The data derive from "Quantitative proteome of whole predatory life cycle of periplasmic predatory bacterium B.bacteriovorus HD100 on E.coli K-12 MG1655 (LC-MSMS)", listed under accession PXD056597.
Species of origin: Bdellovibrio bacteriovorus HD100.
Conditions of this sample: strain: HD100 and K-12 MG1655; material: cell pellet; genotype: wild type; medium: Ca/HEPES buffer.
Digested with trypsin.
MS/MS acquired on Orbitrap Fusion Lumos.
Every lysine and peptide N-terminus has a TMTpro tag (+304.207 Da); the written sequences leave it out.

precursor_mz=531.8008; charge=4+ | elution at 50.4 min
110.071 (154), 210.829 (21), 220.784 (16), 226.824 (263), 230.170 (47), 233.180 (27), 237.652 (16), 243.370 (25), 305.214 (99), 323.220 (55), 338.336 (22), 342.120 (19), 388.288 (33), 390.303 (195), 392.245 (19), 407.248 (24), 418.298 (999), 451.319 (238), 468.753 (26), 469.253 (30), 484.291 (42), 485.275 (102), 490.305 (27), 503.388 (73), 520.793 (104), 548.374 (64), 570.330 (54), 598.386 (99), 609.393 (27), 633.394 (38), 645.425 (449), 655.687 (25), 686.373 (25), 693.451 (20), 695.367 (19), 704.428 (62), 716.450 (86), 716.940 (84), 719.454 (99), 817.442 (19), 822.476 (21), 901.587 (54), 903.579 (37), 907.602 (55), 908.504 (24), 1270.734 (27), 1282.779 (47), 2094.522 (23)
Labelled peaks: y1 +K 451.32, y2 +F 598.39, y4 +SH 822.48, b1 +S 392.25, b3 +LQ 633.39, b4 +A 704.43, b6^2 +HQ 485.28, b7^2 +A 520.79, b8^2 +V 570.33, b10^2 +YS 695.37, b10-H2O^2 686.37, imm. H 110.07, intact tag 305.21
Sequence: SLQAHQAVYSHFK
Assignment confidence: firm, 99%
Mods: only the fixed ones; Molecular formula: C85[13C]14H152N22[15N]4O25; Intensity explained: 25%; Cleavages seen: 10 of 12; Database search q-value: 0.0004; Source protein: D,D-heptose 1,7-bisphosphate phosphatase (hisB, Q6MJ42); Species: Bdellovibrio bacteriovorus; Measured neutral mass: 2123.174 Da